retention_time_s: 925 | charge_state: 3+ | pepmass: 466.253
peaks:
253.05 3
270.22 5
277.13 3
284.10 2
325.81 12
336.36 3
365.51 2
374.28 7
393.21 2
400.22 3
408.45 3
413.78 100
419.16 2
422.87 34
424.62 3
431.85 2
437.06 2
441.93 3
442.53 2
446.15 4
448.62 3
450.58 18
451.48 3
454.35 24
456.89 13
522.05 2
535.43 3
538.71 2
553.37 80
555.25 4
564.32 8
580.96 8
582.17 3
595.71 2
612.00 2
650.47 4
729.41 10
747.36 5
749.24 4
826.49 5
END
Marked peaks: 450.58 y4; 422.87 y8 2+; 564.32 y11 2+; 270.22 b2; 553.37 b5; 413.78 y8-H2O 2+; 535.43 b5-H2O; 325.81 y6 2+ or b6 2+; 729.41 b7-H2O or y7-H2O; 451.48 y4 iso1
Peptide call: LRPGEPPTVESSK
Reliability: 0.99
Elemental formula: C60H101N17O21; Share of listed intensity explained: 68%; Backbone bonds with an ion: 3 of 12; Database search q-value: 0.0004; Precursor neutral mass: 1395.737 Da; Residues the ladder does not order: L1-R2, P3-E5, P6-V9, E10-K13

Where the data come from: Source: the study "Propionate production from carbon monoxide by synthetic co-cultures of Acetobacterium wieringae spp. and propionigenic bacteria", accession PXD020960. The study's record names Acetobacterium wieringae and Anaerotignum neopropionicum DSM 3847. Cell pellets lysed in SDS buffer with sonication; 60 µg protein run shortly on SDS-PAGE, lane cut into four slices, reduced, alkylated, in-gel trypsin digested, C18 cleanup; nanoLC C18 reversed phase, LTQ-Orbitrap XL positive mode, data-dependent CID MS/MS, label-free quantitation. The sample: strain: Acetobacterium wieringae strain JM + Anaerotignum neopropionicum DSM 3847; material: cell pellet; treatment: carbon monoxide with 20 mM acetate; medium: basal medium with 1 mM formate, 0.1 g/L yeast extract, 20 mM acetate, CO/N2/CO2 (50:30:20) headspace; time: day 15; extract: SDS lysate, in-gel trypsin digest; fraction: gel slice 1. Digested with trypsin. Fragment ions were generated by CID. MS2 resolution: low (0.5 m/z tolerance).